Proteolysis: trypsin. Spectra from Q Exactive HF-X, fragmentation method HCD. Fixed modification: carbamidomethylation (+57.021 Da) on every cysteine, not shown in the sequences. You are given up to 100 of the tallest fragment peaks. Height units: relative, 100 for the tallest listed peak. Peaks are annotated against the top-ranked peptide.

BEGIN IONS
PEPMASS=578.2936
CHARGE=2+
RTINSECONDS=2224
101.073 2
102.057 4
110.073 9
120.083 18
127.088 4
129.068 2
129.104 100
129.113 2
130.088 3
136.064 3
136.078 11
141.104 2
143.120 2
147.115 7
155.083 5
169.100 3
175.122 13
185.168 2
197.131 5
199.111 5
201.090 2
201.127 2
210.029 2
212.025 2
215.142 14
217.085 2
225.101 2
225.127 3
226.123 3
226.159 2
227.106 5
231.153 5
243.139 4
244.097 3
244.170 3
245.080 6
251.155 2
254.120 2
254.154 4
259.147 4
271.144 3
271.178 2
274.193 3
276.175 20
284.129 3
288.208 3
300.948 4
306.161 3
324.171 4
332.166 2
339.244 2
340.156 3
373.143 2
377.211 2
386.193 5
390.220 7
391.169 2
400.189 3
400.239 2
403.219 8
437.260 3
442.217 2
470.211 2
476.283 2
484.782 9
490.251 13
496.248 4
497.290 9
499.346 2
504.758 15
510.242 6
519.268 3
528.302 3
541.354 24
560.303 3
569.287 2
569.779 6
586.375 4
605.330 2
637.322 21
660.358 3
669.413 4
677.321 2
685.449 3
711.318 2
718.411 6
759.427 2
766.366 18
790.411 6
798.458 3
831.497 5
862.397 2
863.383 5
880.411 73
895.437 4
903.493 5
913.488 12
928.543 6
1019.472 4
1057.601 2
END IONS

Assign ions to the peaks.
175.122  y1 +R
306.161  y2 +M
403.219  y3 +P
490.251  y4 +S
637.322  y5 +F
766.366  y6 +E
880.411  y7 +N
504.758  y8^2 +K
276.175  b2 +FK
390.220  b3 +N
519.268  b4 +E
386.193  y3-17
862.397  y7-18
863.383  y7-17
496.248  y8-17^2
259.147  b2-17
569.287  precursor-18^2
569.779  precursor-17^2
332.166  internal FSP
391.169  internal NEF
102.057  imm. E
120.083  imm. F

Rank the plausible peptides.
FKNEFSPMR
Est. probability: 99%
Likely also present: EIDEQPGVIR/2 at m/z 578.31, with b2 243.139, y2 288.208, y5 541.354, y6 669.413, y7 798.458, y8 913.488